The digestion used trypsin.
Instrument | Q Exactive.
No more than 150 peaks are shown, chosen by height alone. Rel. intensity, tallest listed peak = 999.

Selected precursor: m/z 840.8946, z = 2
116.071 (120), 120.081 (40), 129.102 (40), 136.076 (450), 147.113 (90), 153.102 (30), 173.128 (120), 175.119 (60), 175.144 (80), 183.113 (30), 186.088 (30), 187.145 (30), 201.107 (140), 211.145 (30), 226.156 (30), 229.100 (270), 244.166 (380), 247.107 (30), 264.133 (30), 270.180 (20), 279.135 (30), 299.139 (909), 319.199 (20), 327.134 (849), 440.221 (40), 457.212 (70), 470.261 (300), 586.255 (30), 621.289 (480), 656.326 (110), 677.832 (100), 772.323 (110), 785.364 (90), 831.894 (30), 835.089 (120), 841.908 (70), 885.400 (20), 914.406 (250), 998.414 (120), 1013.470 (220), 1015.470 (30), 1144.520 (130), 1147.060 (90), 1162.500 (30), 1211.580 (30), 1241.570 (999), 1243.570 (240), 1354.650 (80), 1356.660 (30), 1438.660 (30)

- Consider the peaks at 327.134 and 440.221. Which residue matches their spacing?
  The spacing comes out at 113.087. That corresponds to leucine or isoleucine (L/I), residue mass 113.084.

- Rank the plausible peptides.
  #1 YYLPMVEEGEPEPK	99%

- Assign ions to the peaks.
  * 129.102 = y_1-H2O
* 136.076 = immonium Y
* 147.113 = y_1
* 201.107 = internal PM-CO
* 211.145 = internal LP
* 226.156 = y_2-H2O
* 229.100 = internal PM
* 244.166 = y_2
* 299.139 = a_2
* 327.134 = b_2
* 440.221 = b_3
* 457.212 = internal PMVE
* 470.261 = y_4
* 586.255 = internal PMVEE
* 621.289 = y_11++
* 656.326 = y_6
* 677.832 = y_12++
* 785.364 = y_7
* 831.894 = prec-H2O++
* 914.406 = y_8
* 1013.470 = y_9
* 1144.520 = y_10
* 1241.570 = y_11
* 1354.650 = y_12